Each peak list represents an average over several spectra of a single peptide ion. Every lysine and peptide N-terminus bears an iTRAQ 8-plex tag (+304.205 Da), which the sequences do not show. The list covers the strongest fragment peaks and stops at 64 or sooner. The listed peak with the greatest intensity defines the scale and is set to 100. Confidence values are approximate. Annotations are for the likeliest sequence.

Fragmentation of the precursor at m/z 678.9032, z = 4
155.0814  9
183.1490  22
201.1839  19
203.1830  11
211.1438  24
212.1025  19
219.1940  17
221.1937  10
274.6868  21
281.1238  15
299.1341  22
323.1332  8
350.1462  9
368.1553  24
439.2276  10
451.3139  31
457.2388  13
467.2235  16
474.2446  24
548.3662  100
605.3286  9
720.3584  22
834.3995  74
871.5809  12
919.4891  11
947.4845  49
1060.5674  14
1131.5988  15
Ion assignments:
* 451.31 = y1 +K
* 548.37 = y2 +P
* 274.69 = y2++
* 871.58 = y5 +PLI
* 605.33 = b3 +GGW
* 720.36 = b4 +D
* 834.40 = b5 +N
* 947.48 = b6 +L
* 1060.57 = b7 +L
* 1131.60 = b8 +A
* 919.49 = a6
* 155.08 = PG internal
* 183.15 = IP-CO internal
* 211.14 = IP internal
* 212.10 = PGG internal
* 299.13 = PGGS internal
Sequence: GGWDNLLAIIPGGSSVPLIPK
Estimated confidence: 90%
Matched intensity: 72%
Cleavages seen: 9 of 20
Protein match: NADH dehydrogenase [ubiquinone] flavoprotein 1, mitochondrial (At5g08530, Q9FNN5)
Residues: 332-352
Taxon: Arabidopsis thaliana
Order taken from the database: G1-W3, I9-V16, P17-I19

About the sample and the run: The sample was taken from Arabidopsis thaliana. The experiment used HCD for fragmentation.